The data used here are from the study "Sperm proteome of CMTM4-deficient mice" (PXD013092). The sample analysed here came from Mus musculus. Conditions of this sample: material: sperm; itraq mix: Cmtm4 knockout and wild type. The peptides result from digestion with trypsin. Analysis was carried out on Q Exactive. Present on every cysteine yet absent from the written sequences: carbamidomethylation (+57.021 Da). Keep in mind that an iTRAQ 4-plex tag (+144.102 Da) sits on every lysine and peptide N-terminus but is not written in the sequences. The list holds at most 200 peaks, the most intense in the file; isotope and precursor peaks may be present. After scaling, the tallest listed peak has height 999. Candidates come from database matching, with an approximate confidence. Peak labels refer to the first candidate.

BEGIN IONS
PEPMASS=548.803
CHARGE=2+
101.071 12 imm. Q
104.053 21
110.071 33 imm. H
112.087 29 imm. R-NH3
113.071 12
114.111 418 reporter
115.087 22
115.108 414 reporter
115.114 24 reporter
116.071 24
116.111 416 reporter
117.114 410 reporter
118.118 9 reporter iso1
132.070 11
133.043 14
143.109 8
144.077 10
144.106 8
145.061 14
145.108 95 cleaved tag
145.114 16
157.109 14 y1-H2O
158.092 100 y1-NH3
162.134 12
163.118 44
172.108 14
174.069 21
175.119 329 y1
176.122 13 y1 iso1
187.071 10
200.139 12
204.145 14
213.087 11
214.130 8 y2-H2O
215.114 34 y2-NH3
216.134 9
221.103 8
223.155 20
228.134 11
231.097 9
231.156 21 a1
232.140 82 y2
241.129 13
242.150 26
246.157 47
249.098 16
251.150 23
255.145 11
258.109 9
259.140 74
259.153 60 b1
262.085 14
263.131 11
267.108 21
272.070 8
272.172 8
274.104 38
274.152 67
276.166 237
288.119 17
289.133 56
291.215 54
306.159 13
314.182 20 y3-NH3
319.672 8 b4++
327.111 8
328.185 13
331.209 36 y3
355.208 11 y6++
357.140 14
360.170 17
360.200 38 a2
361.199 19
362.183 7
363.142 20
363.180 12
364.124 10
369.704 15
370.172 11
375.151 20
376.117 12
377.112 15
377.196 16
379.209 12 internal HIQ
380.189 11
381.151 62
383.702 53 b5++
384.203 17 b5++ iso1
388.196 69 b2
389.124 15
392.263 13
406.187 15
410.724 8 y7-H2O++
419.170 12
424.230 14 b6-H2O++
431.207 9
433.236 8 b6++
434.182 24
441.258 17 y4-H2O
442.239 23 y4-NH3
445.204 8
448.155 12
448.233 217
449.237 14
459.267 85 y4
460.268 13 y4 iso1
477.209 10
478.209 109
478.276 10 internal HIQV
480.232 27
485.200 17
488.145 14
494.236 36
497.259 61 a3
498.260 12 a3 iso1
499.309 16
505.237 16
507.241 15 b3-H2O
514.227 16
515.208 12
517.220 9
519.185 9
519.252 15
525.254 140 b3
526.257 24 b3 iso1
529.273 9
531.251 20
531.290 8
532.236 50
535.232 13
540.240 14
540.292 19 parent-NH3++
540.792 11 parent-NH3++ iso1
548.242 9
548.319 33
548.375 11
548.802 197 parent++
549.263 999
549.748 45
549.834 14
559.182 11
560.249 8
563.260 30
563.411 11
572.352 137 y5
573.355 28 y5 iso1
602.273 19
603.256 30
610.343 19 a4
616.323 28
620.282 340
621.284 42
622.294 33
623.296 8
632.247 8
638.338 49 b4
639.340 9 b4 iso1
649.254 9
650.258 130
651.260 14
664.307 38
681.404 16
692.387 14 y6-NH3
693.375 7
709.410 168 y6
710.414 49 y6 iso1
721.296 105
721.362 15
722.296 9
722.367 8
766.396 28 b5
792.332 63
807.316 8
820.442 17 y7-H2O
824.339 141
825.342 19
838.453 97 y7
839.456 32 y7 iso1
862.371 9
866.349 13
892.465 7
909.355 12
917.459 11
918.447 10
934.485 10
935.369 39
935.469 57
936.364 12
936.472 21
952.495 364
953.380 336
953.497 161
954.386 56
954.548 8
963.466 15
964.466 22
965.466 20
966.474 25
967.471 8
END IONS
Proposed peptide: NEHIQVGR (confident, 99%)
Modifications: only the fixed ones | Calculated mass: 1095.5907 Da | Cleavages seen: 7 of 7 | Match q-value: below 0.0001 | Protein's organism: Mus musculus | Order not shown by the fragments: none